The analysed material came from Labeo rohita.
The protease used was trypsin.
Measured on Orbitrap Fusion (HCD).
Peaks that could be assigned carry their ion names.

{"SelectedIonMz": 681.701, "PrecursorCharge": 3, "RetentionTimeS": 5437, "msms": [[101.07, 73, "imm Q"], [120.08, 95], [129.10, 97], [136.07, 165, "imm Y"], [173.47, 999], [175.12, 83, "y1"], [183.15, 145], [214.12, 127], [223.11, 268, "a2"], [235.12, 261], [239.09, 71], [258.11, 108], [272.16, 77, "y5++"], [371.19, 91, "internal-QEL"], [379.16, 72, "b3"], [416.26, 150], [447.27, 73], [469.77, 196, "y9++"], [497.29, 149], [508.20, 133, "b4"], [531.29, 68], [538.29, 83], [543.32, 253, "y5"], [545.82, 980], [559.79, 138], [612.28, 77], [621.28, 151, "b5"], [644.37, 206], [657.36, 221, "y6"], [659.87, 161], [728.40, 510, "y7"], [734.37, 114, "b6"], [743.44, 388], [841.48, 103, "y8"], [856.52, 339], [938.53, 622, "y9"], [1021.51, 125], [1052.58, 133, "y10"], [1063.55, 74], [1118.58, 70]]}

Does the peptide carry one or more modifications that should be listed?
Nope.

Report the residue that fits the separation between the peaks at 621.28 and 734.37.
Between the peaks lies a gap of 113.09, matching leucine or isoleucine (L/I), for which the residue mass is 113.08.

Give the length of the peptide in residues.
The peptide has 19 residues.

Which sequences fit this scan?
SYQELIASVNPIANPLASR
Estimated probability: 0.99
Also possible: -

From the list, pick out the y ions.
y1, y5, y6, y7, y8, y9 and y10.